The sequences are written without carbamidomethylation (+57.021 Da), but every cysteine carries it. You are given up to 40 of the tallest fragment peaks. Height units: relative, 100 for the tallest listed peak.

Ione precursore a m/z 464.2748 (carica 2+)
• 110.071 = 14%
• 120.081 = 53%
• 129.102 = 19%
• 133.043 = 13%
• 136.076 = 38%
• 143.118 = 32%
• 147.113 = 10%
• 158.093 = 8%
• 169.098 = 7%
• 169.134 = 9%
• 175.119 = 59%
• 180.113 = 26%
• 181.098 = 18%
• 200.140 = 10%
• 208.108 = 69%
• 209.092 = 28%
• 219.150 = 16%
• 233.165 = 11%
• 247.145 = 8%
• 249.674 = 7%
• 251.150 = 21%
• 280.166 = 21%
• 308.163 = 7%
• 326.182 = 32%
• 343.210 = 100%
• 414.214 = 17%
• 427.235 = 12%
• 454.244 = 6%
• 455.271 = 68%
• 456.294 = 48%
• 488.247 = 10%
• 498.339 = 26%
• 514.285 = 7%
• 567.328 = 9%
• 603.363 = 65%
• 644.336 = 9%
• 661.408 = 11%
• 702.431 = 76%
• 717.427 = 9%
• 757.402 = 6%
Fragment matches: y1+ at 175.12, y3+ at 343.21, y4+ at 456.29, y5+ at 603.36, y6+ at 702.43, y1-NH3+ at 158.09, y3-NH3+ at 326.18, b2-H2O+ at 208.11, b2-NH3+ at 209.09, b3-NH3+ at 308.16, b4-H2O+ at 454.24, b5-H2O+ at 567.33, parent-H2O++ at 455.27, internal PA at 169.10, internal VF-CO at 219.15, internal VF at 247.15, immonium F at 120.08
Matches:
  QPVFIPAR | 99%
Chemical formula: C44H70N12O10
Calculated monoisotopic mass: 926.5338 Da
Error: +1.4 ppm
Matched intensity: 65%
Backbone bonds with an ion: 5 of 7
Protein: DUF4789 domain-containing protein (101745936, A0A8R2AJP8)
Order not shown by the fragments: Q1-P2, P6-A7

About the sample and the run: Sample organism: Bombyx mori. Recorded for this sample: material: whole animal; time: pupa, day 3 post-pupation; stage: pupa. The sample was digested using trypsin. Spectra were recorded on Orbitrap Exploris 480 using HCD fragmentation.